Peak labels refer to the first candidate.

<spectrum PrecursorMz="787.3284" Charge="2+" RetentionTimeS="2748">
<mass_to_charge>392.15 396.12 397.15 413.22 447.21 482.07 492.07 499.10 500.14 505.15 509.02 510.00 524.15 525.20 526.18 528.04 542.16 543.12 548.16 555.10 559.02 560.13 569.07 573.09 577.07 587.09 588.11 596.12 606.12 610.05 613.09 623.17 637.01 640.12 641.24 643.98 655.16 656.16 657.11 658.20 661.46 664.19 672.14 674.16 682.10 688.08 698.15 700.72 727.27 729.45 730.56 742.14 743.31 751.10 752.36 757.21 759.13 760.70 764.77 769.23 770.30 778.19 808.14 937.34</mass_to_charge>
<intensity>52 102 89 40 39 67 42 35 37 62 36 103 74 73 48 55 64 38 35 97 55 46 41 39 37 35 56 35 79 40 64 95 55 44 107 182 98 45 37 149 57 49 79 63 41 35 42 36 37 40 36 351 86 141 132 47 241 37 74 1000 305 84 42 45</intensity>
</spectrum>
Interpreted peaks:
prec-H2O++ 778.19
ID: DMQDM[+15.9949]EFTVQEGK
Confidence in the match: 0.80
Also possible: DM[+15.9949]QDMEFTVQEGK (confidence 0.10)
Same sequence; the site is what is uncertain.

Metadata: Enzymatic digestion was performed using trypsin. Spectra from Orbitrap Fusion Lumos, fragmentation method CID. Fragment m/z values are accurate only to about 0.5.